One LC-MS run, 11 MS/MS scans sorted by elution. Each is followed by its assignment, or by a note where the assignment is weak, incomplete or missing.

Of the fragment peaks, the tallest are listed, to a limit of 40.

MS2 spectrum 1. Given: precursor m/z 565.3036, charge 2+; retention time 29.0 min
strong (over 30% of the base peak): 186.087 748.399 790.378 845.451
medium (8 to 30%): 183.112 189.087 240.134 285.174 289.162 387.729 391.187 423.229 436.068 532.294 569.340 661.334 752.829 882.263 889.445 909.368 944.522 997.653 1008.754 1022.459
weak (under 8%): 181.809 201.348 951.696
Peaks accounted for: no ion series assigned
First choice: no peptide assigned

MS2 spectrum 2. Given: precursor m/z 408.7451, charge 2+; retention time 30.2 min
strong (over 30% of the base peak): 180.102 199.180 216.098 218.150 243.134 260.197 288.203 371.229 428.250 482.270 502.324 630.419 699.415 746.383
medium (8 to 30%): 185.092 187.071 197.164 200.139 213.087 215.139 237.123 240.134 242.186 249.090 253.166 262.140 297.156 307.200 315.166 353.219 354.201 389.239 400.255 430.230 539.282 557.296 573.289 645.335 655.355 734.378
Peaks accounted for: 260.197 -> y2; 389.239 -> y3; 502.324 -> y4; 630.419 -> y5; 187.071 -> b2; 315.166 -> b3; 428.250 -> b4; 557.296 -> b5; 242.186 -> y2-H2O; 371.229 -> y3-H2O; 307.200 -> y5-NH3^2+; 297.156 -> b3-H2O; 539.282 -> b5-H2O; 400.255 -> a4
First choice: GEKLELK 90%
Calculated monoisotopic mass: 815.4753 Da
Intensity explained: 43%
Cleavages seen: 4 of 6

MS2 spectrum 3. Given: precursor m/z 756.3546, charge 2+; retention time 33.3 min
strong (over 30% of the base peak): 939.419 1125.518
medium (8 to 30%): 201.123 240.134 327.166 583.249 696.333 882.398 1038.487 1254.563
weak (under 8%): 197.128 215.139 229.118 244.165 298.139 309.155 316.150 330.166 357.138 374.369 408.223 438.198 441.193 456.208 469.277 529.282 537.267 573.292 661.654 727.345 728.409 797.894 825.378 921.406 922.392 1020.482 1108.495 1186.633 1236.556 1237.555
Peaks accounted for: 583.249 -> y5; 696.333 -> y6; 825.378 -> y7; 882.398 -> y8; 939.419 -> y9; 1038.487 -> y10; 1125.518 -> y11; 1254.563 -> y12; 573.292 -> b6; 921.406 -> y9-H2O; 922.392 -> y9-NH3; 1020.482 -> y10-H2O; 1108.495 -> y11-NH3; 1236.556 -> y12-H2O; 240.134 -> b3-H2O; 456.208 -> b5-H2O; 201.123 -> internal-TV; 229.118 -> internal-VE; 298.139 -> internal-VES-H2O; 316.150 -> internal-VES; 330.166 -> internal-TVE; 1237.555 -> y12-H2O iso1
First choice: GTVESVGGELSM(diox)TGR 85%
Calculated monoisotopic mass: 1510.6933 Da
Intensity explained: 78%
Cleavages seen: 8 of 14

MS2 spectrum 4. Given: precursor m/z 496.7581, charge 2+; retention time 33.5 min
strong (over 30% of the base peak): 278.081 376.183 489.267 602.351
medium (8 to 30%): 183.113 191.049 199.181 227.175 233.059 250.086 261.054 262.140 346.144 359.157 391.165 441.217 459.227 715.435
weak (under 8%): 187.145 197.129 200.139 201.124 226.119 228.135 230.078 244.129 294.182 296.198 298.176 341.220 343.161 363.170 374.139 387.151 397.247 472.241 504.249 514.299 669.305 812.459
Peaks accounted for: 262.140 -> y2; 376.183 -> y3; 489.267 -> y4; 602.351 -> y5; 715.435 -> y6; 278.081 -> b2; 391.165 -> b3; 504.249 -> b4; 244.129 -> y2-H2O; 359.157 -> y3-NH3; 472.241 -> y4-NH3; 812.459 -> y7-NH3; 261.054 -> b2-NH3; 374.139 -> b3-NH3; 250.086 -> a2; 363.170 -> a3; 199.181 -> internal-LI-CO; 200.139 -> internal-NL-CO; 227.175 -> internal-LI; 228.135 -> internal-NL; 230.078 -> internal-ND; 341.220 -> internal-NLI; 343.161 -> internal-IND
First choice: M(diox)NLIINDK 90%
Calculated monoisotopic mass: 991.5008 Da
Intensity explained: 76%
Cleavages seen: 5 of 7

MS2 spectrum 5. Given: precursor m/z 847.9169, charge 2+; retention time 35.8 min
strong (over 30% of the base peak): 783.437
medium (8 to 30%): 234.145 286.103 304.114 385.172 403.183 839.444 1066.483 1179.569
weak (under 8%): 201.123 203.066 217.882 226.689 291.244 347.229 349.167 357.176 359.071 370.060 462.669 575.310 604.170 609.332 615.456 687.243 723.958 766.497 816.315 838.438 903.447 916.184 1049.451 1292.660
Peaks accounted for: 234.145 -> y2; 347.229 -> y3; 609.332 -> y5; 1066.483 -> y9; 1179.569 -> y10; 1292.660 -> y11; 203.066 -> b2; 304.114 -> b3; 403.183 -> b4; 1049.451 -> y9-NH3; 286.103 -> b3-H2O; 385.172 -> b4-H2O; 201.123 -> internal-TV
First choice: SDTVILNNNDM(diox)VISK 85%
Calculated monoisotopic mass: 1693.8193 Da
Intensity explained: 47%
Cleavages seen: 8 of 14

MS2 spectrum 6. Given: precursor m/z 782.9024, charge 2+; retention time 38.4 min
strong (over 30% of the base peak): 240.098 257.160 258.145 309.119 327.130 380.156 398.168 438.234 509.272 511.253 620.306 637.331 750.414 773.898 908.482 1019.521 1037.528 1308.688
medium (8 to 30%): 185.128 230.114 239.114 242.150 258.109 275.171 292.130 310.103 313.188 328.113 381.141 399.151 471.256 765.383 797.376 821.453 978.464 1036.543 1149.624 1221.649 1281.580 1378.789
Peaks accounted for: 275.171 -> y2; 438.234 -> y3; 509.272 -> y4; 637.331 -> y5; 750.414 -> y6; 821.453 -> y7; 908.482 -> y8; 1036.543 -> y9; 1149.624 -> y10; 258.109 -> b2; 257.160 -> y2-H2O; 258.145 -> y2-NH3; 620.306 -> y5-NH3; 1019.521 -> y9-NH3; 240.098 -> b2-H2O; 327.130 -> b3-H2O; 328.113 -> b3-NH3; 398.168 -> b4-H2O; 399.151 -> b4-NH3; 511.253 -> b5-H2O; 797.376 -> b8-H2O; 230.114 -> a2; 773.898 -> precursor-H2O^2+; 185.128 -> internal-AL; 242.150 -> internal-LQ; 292.130 -> internal-YQ; 313.188 -> internal-ALQ
First choice: QQ(deam)SALQSAIQAYQK 45%; Q(deam)QSALQSAIQAYQK 15%
These differ only in where the modification sits.

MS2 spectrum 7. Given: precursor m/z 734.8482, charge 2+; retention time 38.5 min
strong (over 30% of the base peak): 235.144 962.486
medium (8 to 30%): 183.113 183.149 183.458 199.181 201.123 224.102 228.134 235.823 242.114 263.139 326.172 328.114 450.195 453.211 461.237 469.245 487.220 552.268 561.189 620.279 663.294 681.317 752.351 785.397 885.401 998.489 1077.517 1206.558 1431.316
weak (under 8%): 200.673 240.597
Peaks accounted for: 552.268 -> y4; 681.317 -> y5; 752.351 -> y6; 962.486 -> y8; 1077.517 -> y9; 1206.558 -> y10; 263.139 -> b2; 235.144 -> a2; 326.172 -> internal-DPL
First choice: YVEDPLAEEM(diox)LK 90%
Calculated monoisotopic mass: 1467.6803 Da
Intensity explained: 49%
Cleavages seen: 6 of 11

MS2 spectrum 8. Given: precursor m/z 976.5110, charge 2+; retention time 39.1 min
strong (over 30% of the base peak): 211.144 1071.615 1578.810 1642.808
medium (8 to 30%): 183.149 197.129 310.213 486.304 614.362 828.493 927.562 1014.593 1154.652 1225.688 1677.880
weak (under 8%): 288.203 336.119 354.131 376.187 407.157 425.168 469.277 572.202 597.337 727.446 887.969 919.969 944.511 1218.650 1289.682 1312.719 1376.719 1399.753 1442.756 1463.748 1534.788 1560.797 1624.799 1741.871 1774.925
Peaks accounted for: no ion series assigned
First choice: no reliable match

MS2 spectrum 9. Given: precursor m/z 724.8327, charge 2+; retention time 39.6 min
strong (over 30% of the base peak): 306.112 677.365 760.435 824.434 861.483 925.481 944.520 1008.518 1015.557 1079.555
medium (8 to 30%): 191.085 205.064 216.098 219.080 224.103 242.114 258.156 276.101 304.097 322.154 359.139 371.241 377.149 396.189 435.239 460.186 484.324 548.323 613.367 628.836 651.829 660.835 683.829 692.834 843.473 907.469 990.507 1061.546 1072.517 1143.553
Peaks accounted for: 322.154 -> y2; 435.239 -> y3; 548.323 -> y4; 677.365 -> y5; 824.434 -> y6; 925.481 -> y7; 258.156 -> y2-CH4SO; 371.241 -> y3-CH4SO; 484.324 -> y4-CH4SO; 613.367 -> y5-CH4SO; 760.435 -> y6-CH4SO; 861.483 -> y7-CH4SO; 907.469 -> y7-H2O; 304.097 -> b3-H2O; 692.834 -> precursor-CH4SO^2+
First choice: TGM(diox)AMTFELLM(ox)R 50%; TGMAM(diox)TFELLM(ox)R 40%
These differ only in where the modification sits.

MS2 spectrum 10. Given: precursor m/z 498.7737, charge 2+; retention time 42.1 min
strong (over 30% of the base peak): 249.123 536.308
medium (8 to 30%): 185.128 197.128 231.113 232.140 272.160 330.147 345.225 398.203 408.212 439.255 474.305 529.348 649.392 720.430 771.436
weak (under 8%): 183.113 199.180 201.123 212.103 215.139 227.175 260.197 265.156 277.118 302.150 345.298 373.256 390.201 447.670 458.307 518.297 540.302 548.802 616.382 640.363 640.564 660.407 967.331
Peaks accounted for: 260.197 -> y2; 536.308 -> y4; 649.392 -> y5; 720.430 -> y6; 277.118 -> b2; 518.297 -> y4-H2O; 330.147 -> b3-H2O; 249.123 -> a2; 390.201 -> internal-LP(ox)Y
First choice: EFALP(ox)YIK 60%

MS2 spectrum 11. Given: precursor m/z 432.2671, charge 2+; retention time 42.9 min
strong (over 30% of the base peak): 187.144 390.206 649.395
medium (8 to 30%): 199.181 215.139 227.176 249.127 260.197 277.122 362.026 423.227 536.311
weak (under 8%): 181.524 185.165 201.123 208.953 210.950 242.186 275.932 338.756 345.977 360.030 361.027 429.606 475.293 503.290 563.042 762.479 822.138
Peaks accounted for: 260.197 -> y2; 423.227 -> y3; 536.311 -> y4; 649.395 -> y5; 762.479 -> y6; 215.139 -> b2; 242.186 -> y2-H2O; 187.144 -> a2; 199.181 -> internal-LL-CO; 227.176 -> internal-LL; 249.127 -> internal-LM(diox)-CO; 277.122 -> internal-LM(diox); 390.206 -> internal-LLM(diox); 503.290 -> internal-LLLM(diox)
First choice: TLLLM(diox)IK 90%
Calculated monoisotopic mass: 862.5198 Da
Intensity explained: 86%
Cleavages seen: 5 of 6

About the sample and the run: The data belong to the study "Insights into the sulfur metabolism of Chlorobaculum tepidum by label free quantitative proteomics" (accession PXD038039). Sample: Chlorobaculum tepidum TLS. The sample: material: extracellular sulfur globules; time: 20 hours post incubation. Proteolytic enzyme: trypsin. Fragment ions were generated by HCD.